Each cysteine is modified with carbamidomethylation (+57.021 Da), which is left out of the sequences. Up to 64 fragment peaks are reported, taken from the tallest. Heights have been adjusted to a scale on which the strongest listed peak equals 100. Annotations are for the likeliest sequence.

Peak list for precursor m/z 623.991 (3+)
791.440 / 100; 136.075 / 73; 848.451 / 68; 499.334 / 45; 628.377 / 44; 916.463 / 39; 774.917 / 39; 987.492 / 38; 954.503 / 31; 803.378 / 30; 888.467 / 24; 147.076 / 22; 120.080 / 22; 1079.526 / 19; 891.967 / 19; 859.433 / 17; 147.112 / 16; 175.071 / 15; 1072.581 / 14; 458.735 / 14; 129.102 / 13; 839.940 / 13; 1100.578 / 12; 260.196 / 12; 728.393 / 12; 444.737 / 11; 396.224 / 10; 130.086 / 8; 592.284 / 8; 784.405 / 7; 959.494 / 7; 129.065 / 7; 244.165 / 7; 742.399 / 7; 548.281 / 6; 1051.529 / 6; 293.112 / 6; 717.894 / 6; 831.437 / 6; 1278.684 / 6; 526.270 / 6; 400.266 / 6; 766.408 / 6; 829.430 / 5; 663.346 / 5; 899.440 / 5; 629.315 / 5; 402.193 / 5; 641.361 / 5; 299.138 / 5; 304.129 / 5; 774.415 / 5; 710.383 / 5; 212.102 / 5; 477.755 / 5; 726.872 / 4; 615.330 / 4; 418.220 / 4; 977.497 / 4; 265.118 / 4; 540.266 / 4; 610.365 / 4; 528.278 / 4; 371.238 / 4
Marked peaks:
m/z 147.112: y_1
m/z 244.165: y_2
m/z 400.266: y_3
m/z 499.334: y_4
m/z 628.377: y_5
m/z 791.440: y_6
m/z 396.224: y_6++
m/z 954.503: y_7
m/z 477.755: y_7++
m/z 1278.684: y_10
m/z 717.894: y_11++
m/z 774.917: y_12++
m/z 848.451: y_13++
m/z 891.967: y_14++
m/z 175.071: b_2
m/z 592.284: b_5
m/z 803.378: b_7
m/z 402.193: b_7++
m/z 916.463: b_8
m/z 458.735: b_8++
m/z 1079.526: b_9
m/z 540.266: b_9++
m/z 129.102: y_1-H2O
m/z 130.086: y_1-NH3
m/z 610.365: y_5-H2O
m/z 774.415: y_6-NH3
m/z 766.408: y_12-NH3++
m/z 839.940: y_13-NH3++
m/z 304.129: b_3-H2O
m/z 899.440: b_8-NH3
m/z 147.076: a_2
m/z 888.467: a_8
m/z 1051.529: a_9
m/z 212.102: PN internal
m/z 265.118: YE-CO internal
m/z 293.112: YE internal
m/z 418.220: FNR internal
m/z 548.281: YEVR internal
m/z 120.080: F immonium
m/z 136.075: Y immonium
Proposed peptide: SSFNRPNLYYEVRPK (confidence 99%)
Chemical formula: C85H128N24O24 | Intensity explained: 79% | Precursor neutral mass: 1868.951 Da
Another precursor seems to contribute: LREEISMQIK (2+), giving y_2 260.196, b_4 528.278, b_5 641.361, b_6 728.393, b_7 859.433, y_8 977.497, b_8 987.492, b_9 1100.578

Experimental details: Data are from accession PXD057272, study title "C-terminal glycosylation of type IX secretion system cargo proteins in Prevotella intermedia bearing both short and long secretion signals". Sample species: Prevotella intermedia ATCC 25611 = DSM 20706. Sample conditions: strain: ATCC 25611; medium: brain-heart infusion and tryptic soy broth with hemin, vitamin K and cysteine; time: 24 h growth. Proteins were digested with trypsin. Which instrument? Orbitrap Fusion Lumos.